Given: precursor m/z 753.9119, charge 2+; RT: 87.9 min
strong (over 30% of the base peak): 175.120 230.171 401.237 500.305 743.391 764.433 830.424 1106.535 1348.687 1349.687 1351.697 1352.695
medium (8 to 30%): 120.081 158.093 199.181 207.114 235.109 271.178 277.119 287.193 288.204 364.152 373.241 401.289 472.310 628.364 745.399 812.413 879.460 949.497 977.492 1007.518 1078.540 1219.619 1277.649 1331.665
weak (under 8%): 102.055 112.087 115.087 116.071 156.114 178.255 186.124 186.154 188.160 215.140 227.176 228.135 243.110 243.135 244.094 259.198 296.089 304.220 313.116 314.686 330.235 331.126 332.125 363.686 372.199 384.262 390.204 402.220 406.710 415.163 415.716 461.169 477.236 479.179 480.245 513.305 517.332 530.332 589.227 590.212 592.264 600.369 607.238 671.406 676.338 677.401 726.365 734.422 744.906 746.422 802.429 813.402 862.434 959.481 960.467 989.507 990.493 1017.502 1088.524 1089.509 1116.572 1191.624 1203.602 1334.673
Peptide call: [+229.1629]-GNVQDSFELIR (confidence 99%)
Modifications: a TMT 6/10/11-plex tag on the N-terminus | Chemical formula: C63[13C]4H108N17[15N]O21 | Monoisotopic mass: 1505.8041 Da | Mass error: +3.4 ppm | Share of listed intensity explained: 74% | Bond coverage: 10 of 10 | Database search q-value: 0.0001 | Protein match: Methionine--tRNA ligase (metG, B8FY31) | Species: Desulfitobacterium hafniense | Neutral mass: 1505.809 Da
Matched peaks: 175.12 -> y1; 288.20 -> y2; 401.29 -> y3; 530.33 -> y4; 677.40 -> y5; 764.43 -> y6; 879.46 -> y7; 1007.52 -> y8; 287.19 -> b1; 401.24 -> b2; 500.31 -> b3; 628.36 -> b4; 743.39 -> b5; 830.42 -> b6; 977.49 -> b7; 1106.54 -> b8; 1219.62 -> b9; 158.09 -> y1-NH3; 271.18 -> y2-NH3; 384.26 -> y3-NH3; 513.31 -> y4-NH3; 746.42 -> y6-H2O; 862.43 -> y7-NH3; 989.51 -> y8-H2O; 990.49 -> y8-NH3; 1203.60 -> y10-NH3; 726.37 -> b5-NH3; 812.41 -> b6-H2O; 813.40 -> b6-NH3; 959.48 -> b7-H2O; 960.47 -> b7-NH3; 1088.52 -> b8-H2O; 1089.51 -> b8-NH3; 259.20 -> a1; 373.24 -> a2; 472.31 -> a3; 600.37 -> a4; 802.43 -> a6; 949.50 -> a7; 1078.54 -> a8; 1191.62 -> a9; 744.91 -> precursor-H2O^2; 745.40 -> precursor-NH3^2; 199.18 -> LI-CO internal; 207.11 -> SF-CO internal; 215.14 -> EL-CO internal; 227.18 -> LI internal; 228.14 -> VQ internal; 235.11 -> SF internal; 243.14 -> EL internal; 244.09 -> QD internal; 277.12 -> FE internal; 313.12 -> QDS-H2O internal; 331.13 -> QDS internal; 364.15 -> SFE internal; 390.20 -> FEL internal; 477.24 -> SFEL internal; 479.18 -> DSFE internal; 102.06 -> imm. E; 112.09 -> imm. R-NH3; 120.08 -> imm. F; 230.17 -> intact tag

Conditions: Organism(s): Desulfitobacterium hafniense DCB-2. The sample: strain: DCB-2; material: cells; extract: OFF-Gel peptide fraction; fraction: 01. Proteins were subjected to digestion with trypsin. The peptide ions were fragmented by HCD; the mass spectrometer was Orbitrap Fusion Lumos.